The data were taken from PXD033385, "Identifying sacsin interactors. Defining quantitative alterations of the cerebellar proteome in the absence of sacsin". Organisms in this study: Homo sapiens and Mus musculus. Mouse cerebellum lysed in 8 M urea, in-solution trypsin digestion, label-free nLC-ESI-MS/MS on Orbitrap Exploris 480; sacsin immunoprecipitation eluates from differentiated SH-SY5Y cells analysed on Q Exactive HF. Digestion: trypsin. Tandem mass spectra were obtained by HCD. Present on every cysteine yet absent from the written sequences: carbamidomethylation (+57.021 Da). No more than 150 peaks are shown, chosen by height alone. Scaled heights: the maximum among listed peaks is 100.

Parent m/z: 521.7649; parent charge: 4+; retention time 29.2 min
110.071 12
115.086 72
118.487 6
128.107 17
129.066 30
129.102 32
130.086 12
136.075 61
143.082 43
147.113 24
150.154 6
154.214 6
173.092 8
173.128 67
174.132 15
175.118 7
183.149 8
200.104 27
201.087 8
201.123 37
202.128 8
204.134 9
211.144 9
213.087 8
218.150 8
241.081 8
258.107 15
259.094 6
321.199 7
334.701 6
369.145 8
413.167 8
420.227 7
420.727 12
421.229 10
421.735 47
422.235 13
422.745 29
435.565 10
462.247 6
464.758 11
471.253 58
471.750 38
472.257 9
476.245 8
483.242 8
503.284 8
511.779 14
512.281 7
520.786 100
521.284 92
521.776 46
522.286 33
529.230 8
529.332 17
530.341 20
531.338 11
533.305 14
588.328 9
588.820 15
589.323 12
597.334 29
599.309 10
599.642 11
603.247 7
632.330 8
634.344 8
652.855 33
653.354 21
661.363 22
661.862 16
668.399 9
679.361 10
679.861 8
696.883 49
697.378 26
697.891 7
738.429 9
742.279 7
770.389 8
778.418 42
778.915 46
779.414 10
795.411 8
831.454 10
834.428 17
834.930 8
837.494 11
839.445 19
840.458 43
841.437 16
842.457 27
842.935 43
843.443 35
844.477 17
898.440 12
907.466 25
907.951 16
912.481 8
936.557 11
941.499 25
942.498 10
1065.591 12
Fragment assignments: {"115.086": "a2+", "129.066": "internal-AG", "129.102": "y1-H2O+", "130.086": "y1-NH3+", "136.075": "immonium Y", "143.082": "b2+", "147.113": "y1+", "173.092": "internal-AE-CO", "200.104": "b3+", "201.087": "internal-AE", "204.134": "y2+", "241.081": "internal-EE-H2O", "258.107": "internal-QE", "259.094": "internal-EE", "529.230": "b6+", "533.305": "y9++", "588.328": "y10-H2O++", "588.820": "y10-NH3++", "589.323": "y10-NH3++ isotope", "597.334": "y10++", "652.855": "y11-NH3++", "653.354": "y11-NH3++ isotope", "661.363": "y11++", "661.862": "y11++ isotope", "696.883": "y12++", "738.429": "y6+", "778.418": "y13++", "778.915": "y13++ isotope", "779.414": "y13++ 2nd isotope", "834.428": "y14-NH3++", "834.930": "y14-NH3++ isotope", "837.494": "y7+", "842.935": "y14++", "843.443": "y14++ isotope", "898.440": "y15-H2O++", "907.466": "y15++", "936.557": "y8+", "1065.591": "y9+"}
Best hit: AAGAEEYAQQEVVKRSYGK
Match probability: 0.99
Modifications: none | Monoisotopic mass: 2083.0334 Da | Protein: 2',3'-cyclic-nucleotide 3'-phosphodiesterase (Cnp, P16330) | Location: 261-279 | Taxon: Mus musculus | Precursor neutral mass: 2083.030 Da | Stretches of unproven order: K14-Y17